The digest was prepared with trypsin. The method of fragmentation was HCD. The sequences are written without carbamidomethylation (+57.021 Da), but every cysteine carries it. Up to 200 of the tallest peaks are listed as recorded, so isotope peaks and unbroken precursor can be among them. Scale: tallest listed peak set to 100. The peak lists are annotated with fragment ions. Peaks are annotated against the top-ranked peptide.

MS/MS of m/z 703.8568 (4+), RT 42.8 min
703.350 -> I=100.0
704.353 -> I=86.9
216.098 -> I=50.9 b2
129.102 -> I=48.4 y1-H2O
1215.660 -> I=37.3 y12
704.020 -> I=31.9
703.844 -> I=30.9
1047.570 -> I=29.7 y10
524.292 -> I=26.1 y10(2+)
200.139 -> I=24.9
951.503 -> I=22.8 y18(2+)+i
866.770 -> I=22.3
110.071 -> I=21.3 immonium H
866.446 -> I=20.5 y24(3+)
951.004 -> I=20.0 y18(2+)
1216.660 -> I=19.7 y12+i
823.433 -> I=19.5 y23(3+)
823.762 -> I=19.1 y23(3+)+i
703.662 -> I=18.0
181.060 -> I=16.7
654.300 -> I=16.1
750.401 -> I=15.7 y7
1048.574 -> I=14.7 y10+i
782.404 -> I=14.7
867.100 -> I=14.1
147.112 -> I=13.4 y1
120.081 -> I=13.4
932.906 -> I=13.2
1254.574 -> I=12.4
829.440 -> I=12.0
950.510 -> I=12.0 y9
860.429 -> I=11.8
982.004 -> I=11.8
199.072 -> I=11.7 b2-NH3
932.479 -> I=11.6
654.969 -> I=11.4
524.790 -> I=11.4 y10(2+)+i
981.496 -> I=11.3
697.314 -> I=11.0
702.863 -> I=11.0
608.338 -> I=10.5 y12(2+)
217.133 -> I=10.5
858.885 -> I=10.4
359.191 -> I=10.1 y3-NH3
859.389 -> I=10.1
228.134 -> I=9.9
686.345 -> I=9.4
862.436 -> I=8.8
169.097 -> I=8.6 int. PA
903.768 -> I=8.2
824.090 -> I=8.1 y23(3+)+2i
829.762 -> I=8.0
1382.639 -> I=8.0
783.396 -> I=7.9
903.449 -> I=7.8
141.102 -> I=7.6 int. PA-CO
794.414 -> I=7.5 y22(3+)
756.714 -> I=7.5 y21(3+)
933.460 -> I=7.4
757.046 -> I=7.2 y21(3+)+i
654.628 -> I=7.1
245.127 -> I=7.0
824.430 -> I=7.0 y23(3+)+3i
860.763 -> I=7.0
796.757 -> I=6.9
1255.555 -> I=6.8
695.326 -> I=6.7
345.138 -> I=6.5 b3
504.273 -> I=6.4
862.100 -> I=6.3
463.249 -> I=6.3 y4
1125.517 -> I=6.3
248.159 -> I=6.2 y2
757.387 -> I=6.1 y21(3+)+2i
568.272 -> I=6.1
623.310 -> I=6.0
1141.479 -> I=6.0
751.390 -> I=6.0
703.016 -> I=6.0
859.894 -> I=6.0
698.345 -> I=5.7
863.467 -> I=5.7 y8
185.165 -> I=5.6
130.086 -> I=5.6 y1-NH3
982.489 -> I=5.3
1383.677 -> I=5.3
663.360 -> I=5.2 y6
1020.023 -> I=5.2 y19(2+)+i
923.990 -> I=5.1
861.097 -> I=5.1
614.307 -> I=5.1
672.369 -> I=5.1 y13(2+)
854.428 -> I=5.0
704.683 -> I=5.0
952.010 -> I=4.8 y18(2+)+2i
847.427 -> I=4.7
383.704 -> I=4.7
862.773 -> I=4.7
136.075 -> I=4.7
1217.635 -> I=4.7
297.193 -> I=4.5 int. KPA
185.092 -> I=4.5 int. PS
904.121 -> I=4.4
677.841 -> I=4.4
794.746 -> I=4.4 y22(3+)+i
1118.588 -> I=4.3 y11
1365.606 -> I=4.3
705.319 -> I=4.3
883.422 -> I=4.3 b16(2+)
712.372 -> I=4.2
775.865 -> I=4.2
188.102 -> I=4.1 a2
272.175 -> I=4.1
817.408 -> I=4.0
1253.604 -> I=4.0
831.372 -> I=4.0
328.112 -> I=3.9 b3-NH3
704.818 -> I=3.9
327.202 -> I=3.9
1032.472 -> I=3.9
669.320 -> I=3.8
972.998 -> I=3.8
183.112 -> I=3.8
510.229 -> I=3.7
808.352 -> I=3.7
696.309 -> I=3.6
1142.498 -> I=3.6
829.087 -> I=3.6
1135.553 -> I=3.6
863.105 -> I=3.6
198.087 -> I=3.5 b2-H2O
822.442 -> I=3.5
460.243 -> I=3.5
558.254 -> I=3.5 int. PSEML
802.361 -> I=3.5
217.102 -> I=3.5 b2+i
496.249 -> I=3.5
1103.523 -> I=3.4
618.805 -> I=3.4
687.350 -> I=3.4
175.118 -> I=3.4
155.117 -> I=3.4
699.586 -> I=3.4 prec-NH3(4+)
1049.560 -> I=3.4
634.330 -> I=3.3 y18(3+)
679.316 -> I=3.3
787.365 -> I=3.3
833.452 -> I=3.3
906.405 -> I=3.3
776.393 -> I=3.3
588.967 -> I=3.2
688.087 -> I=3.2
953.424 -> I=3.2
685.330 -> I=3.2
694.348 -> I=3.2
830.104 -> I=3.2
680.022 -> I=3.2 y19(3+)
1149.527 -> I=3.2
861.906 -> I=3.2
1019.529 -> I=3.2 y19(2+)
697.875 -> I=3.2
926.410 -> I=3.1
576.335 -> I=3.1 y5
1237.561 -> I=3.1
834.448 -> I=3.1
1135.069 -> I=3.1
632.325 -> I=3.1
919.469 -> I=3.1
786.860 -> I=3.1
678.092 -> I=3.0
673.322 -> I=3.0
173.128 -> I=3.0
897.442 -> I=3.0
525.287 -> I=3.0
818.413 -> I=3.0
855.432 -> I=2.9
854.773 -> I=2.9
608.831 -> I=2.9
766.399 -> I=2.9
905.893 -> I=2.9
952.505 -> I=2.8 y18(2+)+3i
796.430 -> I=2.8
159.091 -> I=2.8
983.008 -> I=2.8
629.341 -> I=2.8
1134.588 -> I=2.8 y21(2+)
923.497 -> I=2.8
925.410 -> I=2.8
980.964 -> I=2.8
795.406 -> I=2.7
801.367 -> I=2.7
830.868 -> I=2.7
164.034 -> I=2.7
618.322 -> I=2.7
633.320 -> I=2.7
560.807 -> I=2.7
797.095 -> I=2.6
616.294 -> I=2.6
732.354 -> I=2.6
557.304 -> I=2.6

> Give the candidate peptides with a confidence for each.
SQESLTEHPSEMLKPAPSISSISQTK (prob. 0.99)

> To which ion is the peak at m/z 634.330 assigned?
Ion y18(3+) is the peak at m/z 634.330: the last 18 residues (PSEMLKPAPSISSISQTK), charge 3+.

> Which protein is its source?
Neurobeachin (Nbea, Q9EPN1, Mus musculus), residues 1704 to 1729.